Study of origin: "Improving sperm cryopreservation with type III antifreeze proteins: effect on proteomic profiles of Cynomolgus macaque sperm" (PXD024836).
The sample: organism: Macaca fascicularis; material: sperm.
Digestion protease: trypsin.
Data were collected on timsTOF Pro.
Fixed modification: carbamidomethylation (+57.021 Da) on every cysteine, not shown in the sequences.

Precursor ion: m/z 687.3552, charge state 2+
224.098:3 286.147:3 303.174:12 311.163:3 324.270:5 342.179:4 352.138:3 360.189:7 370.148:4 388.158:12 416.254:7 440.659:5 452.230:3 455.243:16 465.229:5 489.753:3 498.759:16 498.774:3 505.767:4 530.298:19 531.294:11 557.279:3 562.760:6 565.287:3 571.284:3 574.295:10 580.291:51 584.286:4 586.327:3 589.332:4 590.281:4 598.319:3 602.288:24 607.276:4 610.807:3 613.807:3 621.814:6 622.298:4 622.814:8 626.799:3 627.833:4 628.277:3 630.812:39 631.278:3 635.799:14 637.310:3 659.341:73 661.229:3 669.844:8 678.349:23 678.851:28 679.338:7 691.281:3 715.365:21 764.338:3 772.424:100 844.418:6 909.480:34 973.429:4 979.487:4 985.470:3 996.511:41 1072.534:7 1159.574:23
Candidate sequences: {"LTYSHLENIQR": "99%"}
Calculated monoisotopic mass: 1372.7099 Da; Precursor error: -10.2 ppm; Intensity explained: 78%; Backbone bonds with an ion: 9 of 10; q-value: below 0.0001; Stretches of unproven order: Q10-R11
Annotation:
772.424 y6
659.341 y5
580.291 y9²⁺
996.511 y8
630.812 y10²⁺
909.480 y7
678.851 prec-H2O²⁺ isotope
602.288 b5
678.349 prec-H2O²⁺
1159.574 y9
715.365 b6
530.298 y4
455.243 y7²⁺
498.759 y8²⁺
303.174 y2
388.158 internal YSH
574.295 a5
416.254 y3
360.189 b3-H2O
621.814 y10-H2O²⁺
844.418 b7
465.229 b4
979.487 y8-NH3
370.148 internal YSH-H2O
622.298 y10-NH3²⁺
286.147 y2-NH3
489.753 y8-H2O²⁺
571.284 y9-H2O²⁺